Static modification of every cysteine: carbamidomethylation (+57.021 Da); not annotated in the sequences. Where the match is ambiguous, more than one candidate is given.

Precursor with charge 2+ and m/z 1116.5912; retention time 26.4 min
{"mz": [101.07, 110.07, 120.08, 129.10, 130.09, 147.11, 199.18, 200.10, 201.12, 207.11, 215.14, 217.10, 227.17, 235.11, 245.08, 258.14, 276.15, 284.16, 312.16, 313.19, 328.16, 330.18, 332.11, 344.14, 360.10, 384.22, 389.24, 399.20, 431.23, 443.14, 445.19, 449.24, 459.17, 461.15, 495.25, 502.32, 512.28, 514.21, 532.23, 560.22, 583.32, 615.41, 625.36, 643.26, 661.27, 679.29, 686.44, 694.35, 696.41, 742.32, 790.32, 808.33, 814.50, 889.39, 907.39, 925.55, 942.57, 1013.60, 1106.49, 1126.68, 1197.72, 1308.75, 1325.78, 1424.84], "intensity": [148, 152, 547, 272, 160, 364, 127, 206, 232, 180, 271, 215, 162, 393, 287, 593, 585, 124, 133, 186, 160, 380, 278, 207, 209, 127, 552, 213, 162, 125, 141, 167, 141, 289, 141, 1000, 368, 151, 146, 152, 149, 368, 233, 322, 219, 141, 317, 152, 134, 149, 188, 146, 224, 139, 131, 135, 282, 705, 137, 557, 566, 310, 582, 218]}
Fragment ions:
147.11 y1
276.15 y2
389.24 y3
502.32 y4
615.41 y5
686.44 y6
814.50 y7
942.57 y8
1013.60 y9
1126.68 y10
1197.72 y11
1325.78 y12
1424.84 y13
235.11 b2
449.24 b4
679.29 b6
808.33 b7
907.39 b8
1106.49 b10
129.10 y1-18
130.09 y1-17
258.14 y2-18
1308.75 y12-17
217.10 b2-18
330.18 b3-18
431.23 b4-18
790.32 b7-18
889.39 b8-18
207.11 a2
199.18 int. IL-28
200.10 int. QA
201.12 int. SL
215.14 int. LT
227.17 int. IL
245.08 int. DE
313.19 int. QAL
328.16 int. AQQ
332.11 int. TDD
344.14 int. DEV
360.10 int. DDE
384.22 int. QALA
399.20 int. AQQA
445.19 int. LTDD
459.17 int. DDEV
461.15 int. TDDE
101.07 Imm-Q
120.08 Imm-F
Call: FSLTDDEVQALAQQAILIEK (very strong, 99%)
PTMs: none
Monoisotopic mass: 2231.1685 Da
Mass error: -0.3 ppm
Explained intensity: 82%
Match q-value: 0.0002
Neutral mass: 2231.168 Da
Stretches of unproven order: F1-S2, L3-T4

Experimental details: Protein cleavage by trypsin. Acquisition: HCD on Q Exactive HF.